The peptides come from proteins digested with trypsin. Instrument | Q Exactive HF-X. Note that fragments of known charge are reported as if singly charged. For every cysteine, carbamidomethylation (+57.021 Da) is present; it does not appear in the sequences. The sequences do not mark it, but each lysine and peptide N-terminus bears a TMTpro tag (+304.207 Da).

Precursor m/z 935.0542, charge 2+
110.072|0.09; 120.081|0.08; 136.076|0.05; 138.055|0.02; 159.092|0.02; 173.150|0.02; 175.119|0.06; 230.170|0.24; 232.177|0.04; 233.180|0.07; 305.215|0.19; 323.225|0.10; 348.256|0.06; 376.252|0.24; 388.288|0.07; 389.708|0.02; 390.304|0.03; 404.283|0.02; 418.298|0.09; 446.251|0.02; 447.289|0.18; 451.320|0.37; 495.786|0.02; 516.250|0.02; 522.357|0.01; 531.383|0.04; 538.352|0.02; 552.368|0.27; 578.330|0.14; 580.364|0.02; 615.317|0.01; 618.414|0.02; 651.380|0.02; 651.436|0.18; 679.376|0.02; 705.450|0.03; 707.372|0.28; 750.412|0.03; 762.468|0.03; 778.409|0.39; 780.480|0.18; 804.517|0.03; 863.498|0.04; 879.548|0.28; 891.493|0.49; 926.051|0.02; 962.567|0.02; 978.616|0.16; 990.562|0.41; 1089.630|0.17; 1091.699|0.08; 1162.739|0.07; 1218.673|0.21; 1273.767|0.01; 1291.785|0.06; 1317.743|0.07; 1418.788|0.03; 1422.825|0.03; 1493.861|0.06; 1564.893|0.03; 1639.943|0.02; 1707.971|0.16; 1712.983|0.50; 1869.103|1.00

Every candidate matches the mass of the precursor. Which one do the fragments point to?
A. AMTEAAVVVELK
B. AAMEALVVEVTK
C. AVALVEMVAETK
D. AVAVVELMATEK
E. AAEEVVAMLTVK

B, AAMEALVVEVTK. Series b and y, matched ions: 4 for A, 22 for B, 6 for C, 5 for D and 8 for E.

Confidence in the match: very strong, 99%
Fragment ions:
tag ion	305.215
a1	348.256
b1	376.252
b2	447.289
y1	451.320
y2	552.368
b3	578.330
y3	651.436
a4	679.376
b4	707.372
a5	750.412
y4-H2O	762.468
b5	778.409
y4	780.480
a6	863.498
y5	879.548
b6	891.493
parent-H2O^2+	926.051
a7	962.567
y6	978.616
b7	990.562
b8	1089.630
y7	1091.699
y8	1162.739
b9	1218.673
y9-H2O	1273.767
y9	1291.785
b10	1317.743
b11	1418.788
y10	1422.825
y11	1493.861
parent	1869.103